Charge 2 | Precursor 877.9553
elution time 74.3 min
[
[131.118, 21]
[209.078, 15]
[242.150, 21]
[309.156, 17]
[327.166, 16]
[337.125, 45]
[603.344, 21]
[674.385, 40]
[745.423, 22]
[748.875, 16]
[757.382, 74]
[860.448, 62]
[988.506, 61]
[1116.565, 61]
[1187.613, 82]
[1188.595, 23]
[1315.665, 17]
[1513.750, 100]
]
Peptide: LQPTQAQQDAASELVR
How sure: 0.99
Mods: none
Elemental formula: C73H123N23O27
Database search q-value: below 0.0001
Species: Chlamydomonas reinhardtii
Order taken from the database: L1-Q2, P3-T4, S12-R16
Annotated peaks: [(242.15, "b2"), (309.16, "int(QPT-H2O)"), (327.17, "int(QPT)"), (603.34, "y5"), (674.39, "y6"), (745.42, "y7"), (748.88, "y14-NH3²⁺"), (757.38, "y14²⁺"), (860.45, "y8"), (988.51, "y9"), (1116.57, "y10"), (1187.61, "y11"), (1315.67, "y12"), (1513.75, "y14")]

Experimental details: The sample is from Chlamydomonas reinhardtii. Recorded for this sample: material: soluble secretome of mating gametes; extract: SDS-PAGE gel slice, tryptic digest. Digest: trypsin. Instrument used: Orbitrap Fusion.